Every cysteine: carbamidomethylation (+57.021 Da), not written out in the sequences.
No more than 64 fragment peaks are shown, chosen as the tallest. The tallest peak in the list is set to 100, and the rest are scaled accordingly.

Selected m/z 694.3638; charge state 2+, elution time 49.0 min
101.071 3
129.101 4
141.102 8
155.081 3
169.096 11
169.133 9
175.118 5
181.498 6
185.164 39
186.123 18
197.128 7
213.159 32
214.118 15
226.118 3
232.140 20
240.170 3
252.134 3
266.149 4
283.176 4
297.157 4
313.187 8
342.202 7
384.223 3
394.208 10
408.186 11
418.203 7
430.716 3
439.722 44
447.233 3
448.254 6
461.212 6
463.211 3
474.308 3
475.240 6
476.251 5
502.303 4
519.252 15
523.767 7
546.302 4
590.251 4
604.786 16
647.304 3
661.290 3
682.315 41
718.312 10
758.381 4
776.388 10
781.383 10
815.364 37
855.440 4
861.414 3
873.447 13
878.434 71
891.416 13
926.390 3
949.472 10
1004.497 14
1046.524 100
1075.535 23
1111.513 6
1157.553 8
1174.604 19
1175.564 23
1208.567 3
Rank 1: LVEPAPVYTADGR
ID confidence: confident
Other contenders: none close
Modified residues: none
Chemical formula: C62H98N16O20
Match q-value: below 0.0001
Source protein: Protein kinase (Incomplete catalytic triad) (TGME49_236620, S8EWA2)
Residues: 221-233
Taxon: Toxoplasma gondii
Order not shown by the fragments: L1-V2, A10-D11
Interpreted peaks:
141.102  internal-PA-CO
169.096  internal-PA
169.133  internal-PV-CO
175.118  y1
185.164  a2
197.128  internal-PV
213.159  b2
232.140  y2
266.149  internal-PAP
342.202  b3
418.203  y4
430.716  y8-H2O(2+)
439.722  y8(2+)
475.240  y9(2+)
519.252  y5
523.767  y10(2+)
647.304  internal-PVYTAD
682.315  y6
781.383  y7
861.414  y8-NH3
878.434  y8
949.472  y9
1046.524  y10
1157.553  y11-H2O
1175.564  y11

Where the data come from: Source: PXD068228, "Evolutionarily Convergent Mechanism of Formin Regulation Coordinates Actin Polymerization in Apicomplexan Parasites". Biological source: Toxoplasma gondii ME49. Sample details: strain: ME49; extract: in-gel tryptic digest. For digestion, trypsin was used. Instrument: Orbitrap Eclipse.